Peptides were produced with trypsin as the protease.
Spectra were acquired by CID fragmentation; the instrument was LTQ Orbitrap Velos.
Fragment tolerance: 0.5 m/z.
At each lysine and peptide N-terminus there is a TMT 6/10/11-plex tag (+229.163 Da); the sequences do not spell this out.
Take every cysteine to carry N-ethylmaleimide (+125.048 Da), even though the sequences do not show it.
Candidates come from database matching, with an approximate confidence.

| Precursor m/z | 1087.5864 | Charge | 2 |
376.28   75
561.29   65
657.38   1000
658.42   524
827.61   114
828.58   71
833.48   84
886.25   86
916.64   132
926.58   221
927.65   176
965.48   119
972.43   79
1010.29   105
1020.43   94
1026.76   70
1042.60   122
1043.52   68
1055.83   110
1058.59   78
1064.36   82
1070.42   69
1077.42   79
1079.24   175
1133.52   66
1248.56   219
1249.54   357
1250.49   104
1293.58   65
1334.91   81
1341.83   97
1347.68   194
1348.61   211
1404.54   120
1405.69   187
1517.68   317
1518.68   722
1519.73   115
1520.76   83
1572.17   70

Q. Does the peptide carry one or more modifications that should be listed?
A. Nope.

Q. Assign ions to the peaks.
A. y1 +K 376.28, y4 +PPS 657.38, y6 +GL 827.61, y7 +V 926.58, b3 +AEM 561.29, b7 1020.43, b8 +L 1133.52, b9 +D 1248.56, b10 +V 1347.68, b11 +G 1404.54, b12 +L 1517.68, y4 13C 658.42, y6 13C 828.58

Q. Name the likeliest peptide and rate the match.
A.
- AEMEQMALDVGLPPSK: 99%